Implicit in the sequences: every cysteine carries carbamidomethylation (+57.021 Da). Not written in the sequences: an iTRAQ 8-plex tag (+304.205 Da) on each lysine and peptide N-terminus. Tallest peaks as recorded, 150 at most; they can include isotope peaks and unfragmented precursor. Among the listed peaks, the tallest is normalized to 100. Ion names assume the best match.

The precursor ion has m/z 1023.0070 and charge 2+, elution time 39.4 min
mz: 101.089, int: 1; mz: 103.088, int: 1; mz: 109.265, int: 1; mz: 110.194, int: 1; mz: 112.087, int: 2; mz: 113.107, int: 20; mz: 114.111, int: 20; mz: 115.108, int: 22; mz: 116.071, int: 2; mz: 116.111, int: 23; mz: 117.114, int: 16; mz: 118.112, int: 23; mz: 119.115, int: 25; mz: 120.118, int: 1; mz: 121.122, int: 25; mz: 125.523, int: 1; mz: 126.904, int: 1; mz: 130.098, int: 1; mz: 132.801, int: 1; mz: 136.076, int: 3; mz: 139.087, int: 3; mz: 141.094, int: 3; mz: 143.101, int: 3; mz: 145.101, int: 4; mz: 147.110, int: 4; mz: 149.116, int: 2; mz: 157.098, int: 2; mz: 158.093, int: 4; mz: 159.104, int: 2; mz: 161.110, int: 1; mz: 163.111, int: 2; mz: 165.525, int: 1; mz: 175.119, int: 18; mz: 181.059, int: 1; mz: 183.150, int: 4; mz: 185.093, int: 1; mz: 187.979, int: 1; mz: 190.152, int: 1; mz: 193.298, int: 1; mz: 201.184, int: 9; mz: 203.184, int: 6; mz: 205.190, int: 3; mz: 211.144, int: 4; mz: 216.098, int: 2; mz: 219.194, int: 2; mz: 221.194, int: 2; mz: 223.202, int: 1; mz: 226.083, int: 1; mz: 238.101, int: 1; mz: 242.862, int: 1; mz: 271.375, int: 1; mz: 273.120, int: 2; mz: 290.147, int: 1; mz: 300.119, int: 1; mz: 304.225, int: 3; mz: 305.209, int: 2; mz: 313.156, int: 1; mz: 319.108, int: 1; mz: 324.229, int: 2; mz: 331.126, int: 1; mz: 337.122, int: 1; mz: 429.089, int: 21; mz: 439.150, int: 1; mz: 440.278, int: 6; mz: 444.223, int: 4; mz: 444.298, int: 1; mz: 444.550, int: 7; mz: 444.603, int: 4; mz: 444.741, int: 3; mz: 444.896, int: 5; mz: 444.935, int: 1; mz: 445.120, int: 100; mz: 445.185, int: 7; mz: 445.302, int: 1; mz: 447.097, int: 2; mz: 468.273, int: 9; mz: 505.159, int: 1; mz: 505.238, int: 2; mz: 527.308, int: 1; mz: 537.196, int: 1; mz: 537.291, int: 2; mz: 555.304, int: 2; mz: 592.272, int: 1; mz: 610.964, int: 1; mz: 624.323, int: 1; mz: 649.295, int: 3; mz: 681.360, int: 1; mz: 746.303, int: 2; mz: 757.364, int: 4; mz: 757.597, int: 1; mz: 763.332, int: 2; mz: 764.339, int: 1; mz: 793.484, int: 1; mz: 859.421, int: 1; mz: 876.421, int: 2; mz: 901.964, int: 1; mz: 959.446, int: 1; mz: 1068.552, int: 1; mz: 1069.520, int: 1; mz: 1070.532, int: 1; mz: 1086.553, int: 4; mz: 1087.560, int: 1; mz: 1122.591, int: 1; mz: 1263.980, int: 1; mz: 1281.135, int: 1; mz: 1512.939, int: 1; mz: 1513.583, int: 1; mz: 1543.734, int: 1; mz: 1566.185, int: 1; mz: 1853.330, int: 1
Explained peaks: 112.087 = imm R-NH3; 113.107 = tag reporter; 114.111 = tag reporter; 115.108 = tag reporter; 116.111 = tag reporter; 117.114 = tag reporter; 118.112 = tag reporter; 119.115 = tag reporter; 120.118 = tag reporter; 121.122 = tag reporter; 136.076 = imm Y; 158.093 = y1-NH3; 175.119 = y1; 273.120 = y2-NH3; 290.147 = y2; 305.209 = cleaved tag; 324.229 = int(PLL); 331.126 = int(SQD); 440.278 = a1; 468.273 = b1; 505.238 = y4; 527.308 = a2; 537.291 = b2-H2O; 555.304 = b2; 592.272 = y5; 624.323 = b3-H2O; 649.295 = y6; 746.303 = y7-NH3; 757.364 = b4; 763.332 = y7; 764.339 = y7 iso1; 876.421 = y8; 959.446 = b6; 1068.552 = y10-H2O; 1069.520 = y10-NH3; 1070.532 = y10-NH3 iso1; 1086.553 = y10; 1087.560 = y10 iso1
Rank 1: YSSDTTPLLNGSSQDR
Chance of being right: 99%
Calculated mass: 2044.0016 Da
Error: -1.0 ppm
Protein match: Golgi SNAP receptor complex member 1 (Gosr1, Q62931)
Location: 50-65
Order not fixed by the main ion series: S3-D4, P7-L8, S13-Q14

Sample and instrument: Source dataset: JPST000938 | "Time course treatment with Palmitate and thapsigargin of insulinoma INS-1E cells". Species sampled: Rattus rattus. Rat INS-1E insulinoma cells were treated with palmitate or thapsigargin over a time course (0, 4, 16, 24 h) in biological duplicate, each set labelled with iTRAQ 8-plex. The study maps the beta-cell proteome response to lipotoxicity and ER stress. The protease used was trypsin. Measured on LTQ Orbitrap Velos (HCD).